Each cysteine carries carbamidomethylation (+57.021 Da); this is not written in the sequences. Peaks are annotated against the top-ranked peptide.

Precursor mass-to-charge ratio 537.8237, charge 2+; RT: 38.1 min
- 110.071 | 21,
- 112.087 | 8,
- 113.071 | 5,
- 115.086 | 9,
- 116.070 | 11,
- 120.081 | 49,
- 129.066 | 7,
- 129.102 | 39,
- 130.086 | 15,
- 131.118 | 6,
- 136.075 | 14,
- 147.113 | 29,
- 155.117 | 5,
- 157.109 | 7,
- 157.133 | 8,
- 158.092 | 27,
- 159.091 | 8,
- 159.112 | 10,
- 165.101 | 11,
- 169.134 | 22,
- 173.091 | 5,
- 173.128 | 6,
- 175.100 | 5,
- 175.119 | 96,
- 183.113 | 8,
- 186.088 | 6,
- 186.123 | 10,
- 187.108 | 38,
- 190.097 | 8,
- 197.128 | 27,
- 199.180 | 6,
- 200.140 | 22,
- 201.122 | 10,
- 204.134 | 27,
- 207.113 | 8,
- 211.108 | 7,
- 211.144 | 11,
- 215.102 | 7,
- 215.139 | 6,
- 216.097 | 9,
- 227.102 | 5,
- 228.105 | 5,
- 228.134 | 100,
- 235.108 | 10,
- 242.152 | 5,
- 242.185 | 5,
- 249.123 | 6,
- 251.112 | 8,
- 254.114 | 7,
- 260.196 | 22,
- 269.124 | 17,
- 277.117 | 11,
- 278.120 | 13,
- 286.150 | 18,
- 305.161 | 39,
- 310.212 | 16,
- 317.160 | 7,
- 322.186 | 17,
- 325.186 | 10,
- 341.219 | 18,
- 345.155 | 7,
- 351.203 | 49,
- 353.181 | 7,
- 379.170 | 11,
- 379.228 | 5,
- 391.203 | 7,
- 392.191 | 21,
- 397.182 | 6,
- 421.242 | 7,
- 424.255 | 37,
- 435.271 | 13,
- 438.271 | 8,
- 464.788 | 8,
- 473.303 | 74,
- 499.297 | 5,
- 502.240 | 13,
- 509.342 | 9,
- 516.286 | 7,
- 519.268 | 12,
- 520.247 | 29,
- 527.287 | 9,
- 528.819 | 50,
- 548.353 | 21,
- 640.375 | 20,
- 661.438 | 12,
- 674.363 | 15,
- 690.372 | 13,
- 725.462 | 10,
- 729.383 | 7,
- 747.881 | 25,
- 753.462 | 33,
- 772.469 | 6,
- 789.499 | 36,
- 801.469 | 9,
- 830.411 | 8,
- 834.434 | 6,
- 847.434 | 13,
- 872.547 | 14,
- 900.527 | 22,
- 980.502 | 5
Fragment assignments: 112.09 is immonium R-NH3 | 120.08 is immonium F | 157.11 is y1-H2O+ | 158.09 is y1-NH3+ | 175.12 is y1+ | 269.12 is b2-NH3+ | 286.15 is b2+ | 305.16 is y2-NH3+ | 322.19 is y2+ | 397.18 is b3-NH3+ | 435.27 is y3+ | 464.79 is y7-NH3++ | 473.30 is y7++ | 499.30 is a4+ | 527.29 is b4+ | 528.82 is precursor-H2O++ | 548.35 is y4+ | 640.38 is b5+ | 661.44 is y5+ | 725.46 is a6+ | 753.46 is b6+ | 772.47 is y6-NH3+ | 789.50 is y6+ | 900.53 is b7+
Possible identities:
1. ERQILIFR: 0.99
Matched intensity: 37%
Bonds covered: 7 of 7
Protein's organism: Mus musculus

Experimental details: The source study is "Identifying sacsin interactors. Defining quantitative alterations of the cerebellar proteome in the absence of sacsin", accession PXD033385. The study covers Homo sapiens and Mus musculus. Sample conditions: strain: C57BL/6; material: cerebellum; genotype: wild type; extract: whole tissue lysate (8 M urea); method: Orbitrap Exploris 480. Digestion was done with trypsin. Spectra were acquired by HCD fragmentation.